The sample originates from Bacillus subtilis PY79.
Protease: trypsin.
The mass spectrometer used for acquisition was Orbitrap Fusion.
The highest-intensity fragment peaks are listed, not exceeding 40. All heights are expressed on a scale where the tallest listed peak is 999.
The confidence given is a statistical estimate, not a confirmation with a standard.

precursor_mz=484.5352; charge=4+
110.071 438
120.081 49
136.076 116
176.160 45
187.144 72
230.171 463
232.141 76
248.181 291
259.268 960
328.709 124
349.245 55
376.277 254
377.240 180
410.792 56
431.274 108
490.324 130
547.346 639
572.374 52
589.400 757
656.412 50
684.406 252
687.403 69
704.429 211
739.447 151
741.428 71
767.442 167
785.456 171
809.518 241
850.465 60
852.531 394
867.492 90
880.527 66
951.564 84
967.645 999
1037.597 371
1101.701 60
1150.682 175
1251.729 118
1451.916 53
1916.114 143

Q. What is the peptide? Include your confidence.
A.
1) (+229.16)-FIGHTIAVYDGRK(+229.16): firm, 99%

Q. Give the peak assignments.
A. 589.400 = y_3, 547.346 = b_3, 230.171 = whole tag, 110.071 = H immonium, 1037.597 = y_7, 376.277 = y_1, 684.406 = b_4, 704.429 = y_4, 377.240 = b_1, 1150.682 = y_8, 785.456 = b_5, 767.442 = b_5-H2O, 490.324 = b_2, 1251.729 = y_9, 136.076 = Y immonium, 867.492 = y_5, 951.564 = b_7-H2O, 687.403 = y_4-NH3, 880.527 = b_6-H2O, 850.465 = y_5-NH3, 349.245 = a_1, 572.374 = y_3-NH3, 656.412 = a_4, 120.081 = F immonium

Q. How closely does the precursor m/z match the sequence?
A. Taking 484.5359 as the calculated m/z, the error equals -1.4 ppm.

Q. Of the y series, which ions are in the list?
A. y1, y3, y4, y5, y7, y8 and y9.

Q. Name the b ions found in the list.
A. b1, b2, b3, b4 and b5.